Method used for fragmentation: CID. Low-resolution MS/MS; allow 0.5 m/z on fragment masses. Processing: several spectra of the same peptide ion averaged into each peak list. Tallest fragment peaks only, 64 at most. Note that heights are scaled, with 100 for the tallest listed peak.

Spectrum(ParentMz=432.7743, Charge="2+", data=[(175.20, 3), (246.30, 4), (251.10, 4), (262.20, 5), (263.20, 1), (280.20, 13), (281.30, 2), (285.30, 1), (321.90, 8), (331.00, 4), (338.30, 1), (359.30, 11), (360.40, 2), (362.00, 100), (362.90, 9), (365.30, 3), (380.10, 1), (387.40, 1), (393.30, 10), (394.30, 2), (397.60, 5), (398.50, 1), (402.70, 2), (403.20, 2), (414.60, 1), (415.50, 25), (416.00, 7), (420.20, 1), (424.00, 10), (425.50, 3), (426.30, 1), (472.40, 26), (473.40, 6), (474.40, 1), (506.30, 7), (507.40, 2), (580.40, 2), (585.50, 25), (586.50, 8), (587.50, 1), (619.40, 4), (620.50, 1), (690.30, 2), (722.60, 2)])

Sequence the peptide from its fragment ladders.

The precursor is at m/z 432.7743, its charge is 2+, and its neutral mass is 863.534 Da.

y series read C-terminus first; origin at water plus a proton (19.018):
y1 175.20: +156.18 = R
y2 246.30: +71.10 = A
y3 359.30: +113.00 = L/I
y4 472.40: +113.10 = L/I
y5 585.50: +113.10 = L/I
y6 722.60: +137.10 = H
Taking the last y ion from MH+ leaves 141.94 = a mass that would fit A + A

b series | from N-terminus | start H+ (1.007):
b ion 280.20: +279.19 = a stretch of undetermined residues
b ion 393.30: +113.10 = L/I
b ion 506.30: +113.00 = L/I
b ion 619.40: +113.10 = L/I
Going from the last b ion to the whole peptide (MH+ minus water): 227.13 = maybe A + R, or K/Q + V, or L/I + N; order not shown

Putting the steps together: <141.94>HLLLAR. This is not a full sequence. Leu and Ile weigh the same, so both are written L.

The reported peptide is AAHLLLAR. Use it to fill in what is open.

The gap of 141.94 is AA, calculated 142.074.
Whole peptide: calculated 863.534 Da, measured 863.534.

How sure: 0.99
Matched peaks: 362.00 (y6 2+), 472.40 (y4), 585.50 (y5), 280.20 (b3), 359.30 (y3), 393.30 (b4), 424.00 (precursor-H2O 2+), 586.50 (y5 M+1), 506.30 (b5), 473.40 (y4 M+1), 262.20 (b3-H2O), 246.30 (y2), 619.40 (b6), 365.30 (a4), 175.20 (y1), 394.30 (b4 M+1), 722.60 (y6), 507.40 (b5 M+1), 360.40 (y3 M+1), 620.50 (b6 M+1)